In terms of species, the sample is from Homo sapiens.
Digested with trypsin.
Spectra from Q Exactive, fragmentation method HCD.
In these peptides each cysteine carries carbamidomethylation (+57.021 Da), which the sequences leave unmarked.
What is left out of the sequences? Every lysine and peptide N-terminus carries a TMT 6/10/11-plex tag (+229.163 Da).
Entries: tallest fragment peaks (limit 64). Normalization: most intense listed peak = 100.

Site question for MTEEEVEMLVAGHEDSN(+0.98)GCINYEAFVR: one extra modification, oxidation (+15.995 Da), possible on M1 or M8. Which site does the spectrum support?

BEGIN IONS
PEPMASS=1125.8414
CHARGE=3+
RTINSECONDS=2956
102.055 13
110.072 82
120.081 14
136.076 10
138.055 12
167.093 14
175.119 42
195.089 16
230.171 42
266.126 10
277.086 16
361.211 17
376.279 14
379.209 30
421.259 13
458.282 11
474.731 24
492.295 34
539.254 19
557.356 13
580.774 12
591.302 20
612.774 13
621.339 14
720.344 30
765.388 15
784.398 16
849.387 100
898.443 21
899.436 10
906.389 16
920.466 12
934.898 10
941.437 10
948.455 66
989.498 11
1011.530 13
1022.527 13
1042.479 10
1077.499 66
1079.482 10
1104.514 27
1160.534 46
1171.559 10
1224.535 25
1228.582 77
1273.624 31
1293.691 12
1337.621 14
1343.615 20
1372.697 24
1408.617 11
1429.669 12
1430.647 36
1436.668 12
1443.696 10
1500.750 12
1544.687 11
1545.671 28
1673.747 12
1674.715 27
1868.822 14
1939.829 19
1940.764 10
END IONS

The answer is M8, corresponding to MTEEEVEM(+15.99)LVAGHEDSN(+0.98)GCINYEAFVR. Localization to M8 is in line with b5+ at 849.387, b6+ at 948.455 and b7+ at 1077.499; localization to M1 is not.

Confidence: confident
Fragment annotation: 175.119 -> y1+; 421.259 -> y3+; 492.295 -> y4+; 621.339 -> y5+; 784.398 -> y6+; 898.443 -> y7+; 1011.530 -> y8+; 1171.559 -> y9+; 1228.582 -> y10+; 1343.615 -> y11+; 1430.647 -> y12+; 1545.671 -> y13+; 1674.715 -> y14+; 906.389 -> y15++; 934.898 -> y16++; 1939.829 -> y17+; 361.211 -> b1+; 591.302 -> b3+; 720.344 -> b4+; 849.387 -> b5+; 948.455 -> b6+; 1077.499 -> b7+; 1224.535 -> b8+; 1337.621 -> b9+; 1160.534 -> b8-CH4SO+; 1273.624 -> b9-CH4SO+; 1372.697 -> b10-CH4SO+; 1500.750 -> b12-CH4SO+; 920.466 -> a6+; 1104.514 -> precursor-CH4SO+++; 167.093 -> GH-CO internal; 195.089 -> GH internal; 266.126 -> AGH internal; 277.086 -> EM(+15.99) internal; 102.055 -> E immonium; 110.072 -> H immonium; 120.081 -> F immonium; 136.076 -> Y immonium; 230.171 -> whole tag